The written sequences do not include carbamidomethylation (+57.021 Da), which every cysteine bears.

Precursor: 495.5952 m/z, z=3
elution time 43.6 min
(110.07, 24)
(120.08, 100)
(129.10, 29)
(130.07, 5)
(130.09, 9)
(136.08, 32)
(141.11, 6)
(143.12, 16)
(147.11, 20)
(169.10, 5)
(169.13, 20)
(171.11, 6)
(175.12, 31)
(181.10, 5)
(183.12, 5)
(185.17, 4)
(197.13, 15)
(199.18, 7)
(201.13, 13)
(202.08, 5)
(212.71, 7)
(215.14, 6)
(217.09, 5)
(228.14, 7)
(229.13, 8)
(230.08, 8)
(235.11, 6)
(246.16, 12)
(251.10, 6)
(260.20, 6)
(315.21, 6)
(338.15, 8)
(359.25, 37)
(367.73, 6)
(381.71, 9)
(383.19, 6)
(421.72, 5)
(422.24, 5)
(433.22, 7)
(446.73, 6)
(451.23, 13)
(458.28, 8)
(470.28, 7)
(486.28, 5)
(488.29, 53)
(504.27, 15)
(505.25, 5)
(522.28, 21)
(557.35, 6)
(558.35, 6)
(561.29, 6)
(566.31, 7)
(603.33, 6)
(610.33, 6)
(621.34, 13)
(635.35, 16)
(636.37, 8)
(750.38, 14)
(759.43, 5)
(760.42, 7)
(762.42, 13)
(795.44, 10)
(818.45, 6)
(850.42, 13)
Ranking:
#1 EAHLAVNDFELAR - 99%
Intensity explained: 54%; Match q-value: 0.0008; Observed mass: 1483.764 Da; Specificity: one end was not made by the enzyme; Residues whose order the peaks leave open: E1-H3
Fragment matches: immonium H (110.07), immonium F (120.08), internal-AV-28 (143.12), internal-AV (171.11), y1 (175.12), internal-ND-28 (202.08), internal-ND (230.08), y2 (246.16), b3 (338.15), y3 (359.25), b4-18 (433.22), b4 (451.23), y4-18 (470.28), y4 (488.29), b5-18 (504.27), b5 (522.28), b6-18 (603.33), b6 (621.34), y5 (635.35), y6 (750.38), b8 (850.42)

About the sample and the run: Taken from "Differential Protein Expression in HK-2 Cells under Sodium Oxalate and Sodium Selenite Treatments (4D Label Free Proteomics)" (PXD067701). The biological material was derived from Homo sapiens. Sample conditions: strain: HK-2; material: cells; treatment: sodium oxalate. Cleavage enzyme: trypsin. The instrument in this experiment was Q Exactive; ions were fragmented by HCD.